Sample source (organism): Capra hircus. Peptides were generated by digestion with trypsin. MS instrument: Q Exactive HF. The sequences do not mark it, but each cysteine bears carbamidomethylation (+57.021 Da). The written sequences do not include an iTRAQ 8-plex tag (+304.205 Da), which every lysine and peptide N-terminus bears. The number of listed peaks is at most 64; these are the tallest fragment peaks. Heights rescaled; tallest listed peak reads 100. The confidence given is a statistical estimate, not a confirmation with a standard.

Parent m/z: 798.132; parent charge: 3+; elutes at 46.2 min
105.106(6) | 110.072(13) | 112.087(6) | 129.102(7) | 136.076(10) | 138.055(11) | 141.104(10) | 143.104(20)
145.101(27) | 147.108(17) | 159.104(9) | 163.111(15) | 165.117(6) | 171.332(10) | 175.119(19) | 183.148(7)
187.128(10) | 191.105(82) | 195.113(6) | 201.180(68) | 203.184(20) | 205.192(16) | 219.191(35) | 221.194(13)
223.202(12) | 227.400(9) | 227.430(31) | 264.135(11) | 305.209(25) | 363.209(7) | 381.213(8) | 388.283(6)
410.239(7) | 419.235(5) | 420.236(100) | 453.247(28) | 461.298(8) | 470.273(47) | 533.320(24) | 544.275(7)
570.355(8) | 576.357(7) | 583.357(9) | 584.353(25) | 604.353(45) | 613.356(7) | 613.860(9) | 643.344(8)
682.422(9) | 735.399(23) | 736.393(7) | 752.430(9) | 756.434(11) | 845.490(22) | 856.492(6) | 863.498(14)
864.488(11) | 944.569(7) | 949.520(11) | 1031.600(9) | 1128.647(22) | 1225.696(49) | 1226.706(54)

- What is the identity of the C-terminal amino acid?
  Arginine (R).

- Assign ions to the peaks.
  175.119 is y1, 470.273 is y4, 583.357 is y5, 682.422 is y6, 845.490 is y7, 944.569 is y8, 1031.600 is y9, 1128.647 is y10, 1225.696 is y11, 613.356 is y11²⁺, 420.236 is b1, 533.320 is b2, 604.353 is b3, 735.399 is b4, 584.353 is b5²⁺, 453.247 is y4-NH3, 576.357 is a3, 381.213 is int(PPSV), 544.275 is int(PPSVY), 643.344 is int(PPSVYV), 112.087 is immonium R-NH3, 136.076 is immonium Y, 613.860 is y11²⁺ iso1, 1226.706 is y11 iso1

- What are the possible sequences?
  DIAMKPPSVYVLPPTR - near certain

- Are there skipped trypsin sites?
  The peptide contains none.

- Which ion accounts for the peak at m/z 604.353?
  The peak at m/z 604.353 belongs to b3, i.e. the first 3 residues (DIA), charge 1+.

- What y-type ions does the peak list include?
  y1, y4, y5, y6, y7, y8, y9, y10 and y11.

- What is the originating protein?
  Ig-like domain-containing protein (A0A8C2P7A6), residues 352 to 367 (not unique: other genes encoding it, 2).